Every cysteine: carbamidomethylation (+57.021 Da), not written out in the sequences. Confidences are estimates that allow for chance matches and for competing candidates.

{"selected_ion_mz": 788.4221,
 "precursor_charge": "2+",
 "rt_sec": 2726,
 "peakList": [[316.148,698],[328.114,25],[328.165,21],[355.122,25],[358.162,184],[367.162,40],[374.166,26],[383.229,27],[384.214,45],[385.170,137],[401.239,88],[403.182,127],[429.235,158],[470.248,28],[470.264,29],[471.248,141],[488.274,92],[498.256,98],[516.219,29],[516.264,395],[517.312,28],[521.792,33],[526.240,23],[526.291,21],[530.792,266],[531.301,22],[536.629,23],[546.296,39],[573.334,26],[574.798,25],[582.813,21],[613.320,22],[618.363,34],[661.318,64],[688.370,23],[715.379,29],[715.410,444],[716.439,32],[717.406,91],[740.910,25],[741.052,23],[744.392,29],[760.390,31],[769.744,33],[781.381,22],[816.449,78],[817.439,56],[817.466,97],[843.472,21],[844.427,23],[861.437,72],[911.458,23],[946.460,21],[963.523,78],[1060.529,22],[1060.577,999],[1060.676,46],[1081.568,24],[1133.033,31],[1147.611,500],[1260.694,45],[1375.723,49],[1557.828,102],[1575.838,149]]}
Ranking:
1. SIDLSPFTPTASLAR	0.99
Modifications: none; Chemical formula: C70H114N18O23; Error: -0.5 ppm; Cleavages seen: 9 of 14; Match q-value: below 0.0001; Precursor neutral mass: 1574.830 Da
Fragment assignments: 316.15 is b3, 401.24 is a4, 429.24 is b4, 470.26 is internal PTASL, 488.27 is a5, 498.26 is b5-H2O, 516.26 is b5, 517.31 is y5, 521.79 is y10-H2O++, 530.79 is y10++, 613.32 is b6, 618.36 is y6, 688.37 is y13++, 715.41 is y7, 760.39 is b7, 816.45 is y8, 861.44 is b8, 963.52 is y9, 1060.58 is y10, 1147.61 is y11, 1260.69 is y12, 1375.72 is y13, 1575.84 is precursor

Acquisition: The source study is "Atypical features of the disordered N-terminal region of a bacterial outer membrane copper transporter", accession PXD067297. Organism: Caulobacter vibrioides NA1000. Digest: trypsin. Analysis was carried out on timsTOF Pro.